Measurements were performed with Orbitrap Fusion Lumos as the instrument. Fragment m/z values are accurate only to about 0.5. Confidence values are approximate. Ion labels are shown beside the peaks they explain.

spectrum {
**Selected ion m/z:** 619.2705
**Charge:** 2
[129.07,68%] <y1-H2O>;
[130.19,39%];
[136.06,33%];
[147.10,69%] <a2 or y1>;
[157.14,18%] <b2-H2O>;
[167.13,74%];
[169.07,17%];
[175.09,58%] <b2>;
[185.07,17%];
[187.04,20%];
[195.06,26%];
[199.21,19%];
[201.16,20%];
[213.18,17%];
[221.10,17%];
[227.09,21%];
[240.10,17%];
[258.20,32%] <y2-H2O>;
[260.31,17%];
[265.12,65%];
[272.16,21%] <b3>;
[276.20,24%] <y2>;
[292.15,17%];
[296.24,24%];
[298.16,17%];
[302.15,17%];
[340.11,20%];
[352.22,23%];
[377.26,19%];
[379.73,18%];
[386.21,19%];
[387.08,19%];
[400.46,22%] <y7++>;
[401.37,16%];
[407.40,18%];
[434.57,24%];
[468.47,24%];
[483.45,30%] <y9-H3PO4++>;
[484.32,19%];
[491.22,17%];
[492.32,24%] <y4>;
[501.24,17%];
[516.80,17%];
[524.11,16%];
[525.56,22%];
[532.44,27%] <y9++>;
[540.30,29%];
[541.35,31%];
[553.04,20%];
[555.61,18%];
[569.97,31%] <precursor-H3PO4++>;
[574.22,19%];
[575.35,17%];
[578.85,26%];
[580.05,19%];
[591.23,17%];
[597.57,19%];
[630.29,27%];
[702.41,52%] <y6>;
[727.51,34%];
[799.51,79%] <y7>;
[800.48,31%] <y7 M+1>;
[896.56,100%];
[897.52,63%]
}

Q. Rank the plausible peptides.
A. SSPS(+79.97)PPLSEEK
P(correct): 0.98
Competing matches: -